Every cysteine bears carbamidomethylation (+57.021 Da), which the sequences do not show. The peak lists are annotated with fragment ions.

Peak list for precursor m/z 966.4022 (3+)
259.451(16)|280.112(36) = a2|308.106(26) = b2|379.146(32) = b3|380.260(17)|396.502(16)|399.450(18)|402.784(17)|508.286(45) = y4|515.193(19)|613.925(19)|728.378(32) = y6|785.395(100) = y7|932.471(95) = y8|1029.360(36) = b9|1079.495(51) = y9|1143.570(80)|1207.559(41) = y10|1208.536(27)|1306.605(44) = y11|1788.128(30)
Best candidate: CFASDTAM(ox)ECTTEAVQM(ox)FGGYGYIR
Match probability: 0.90
Mods: oxidation on M8 and oxidation on M17 | Precursor error: +1.2 ppm | Protein's organism: Pseudoramibacter alactolyticus | Observed mass: 2896.185 Da | Order not fixed by the main ion series: C1-F2, S4-E9, C10-A14, G20-Y21, G22-R25

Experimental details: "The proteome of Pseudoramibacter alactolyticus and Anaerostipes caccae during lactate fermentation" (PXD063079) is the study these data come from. The study's record names Anaerostipes caccae and Pseudoramibacter alactolyticus. The sample: material: cells; time: mid-exponential phase. The peptides result from digestion with trypsin. Spectra from Q Exactive, fragmentation method HCD.